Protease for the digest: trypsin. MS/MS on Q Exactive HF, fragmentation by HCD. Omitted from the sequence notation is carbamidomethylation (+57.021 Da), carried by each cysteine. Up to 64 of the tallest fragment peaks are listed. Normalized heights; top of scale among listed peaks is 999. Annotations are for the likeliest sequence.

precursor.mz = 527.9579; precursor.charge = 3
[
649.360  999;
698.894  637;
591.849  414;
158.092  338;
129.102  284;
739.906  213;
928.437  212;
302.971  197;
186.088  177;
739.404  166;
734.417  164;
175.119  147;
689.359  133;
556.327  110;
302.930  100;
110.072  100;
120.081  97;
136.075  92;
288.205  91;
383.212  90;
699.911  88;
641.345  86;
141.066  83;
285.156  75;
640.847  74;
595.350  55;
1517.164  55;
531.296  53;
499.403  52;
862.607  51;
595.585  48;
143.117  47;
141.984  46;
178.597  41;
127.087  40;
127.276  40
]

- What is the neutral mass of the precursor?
  1580.852 Da, the result of (m/z minus 1.00728) times 3.

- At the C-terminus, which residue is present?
  Arginine, i.e. R.

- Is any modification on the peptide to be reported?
  Negative.

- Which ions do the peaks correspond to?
  y11++ 649.36
y12++ 698.89
y10++ 591.85
a2 158.09
b2 186.09
y13++ 734.42
y1 175.12
y9++ 556.33
imm. H 110.07
imm. F 120.08
y3 383.21
y11-NH3++ isotope 641.35
b3 285.16
y11-NH3++ 640.85

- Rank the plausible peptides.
  NAVDAFRVNVIHAR
Assignment confidence: very high, 99%

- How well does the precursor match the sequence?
  Compared with the calculated m/z (527.9585), the error amounts to -1.1 ppm.

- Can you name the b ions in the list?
  b2 and b3.

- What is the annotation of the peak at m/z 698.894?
  m/z: 698.894 | Ion: y12++ | Description: the last 12 residues (VDAFRVNVIHAR), charge 2+

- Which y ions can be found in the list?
  y1, y3, y9, y10, y11, y12 and y13.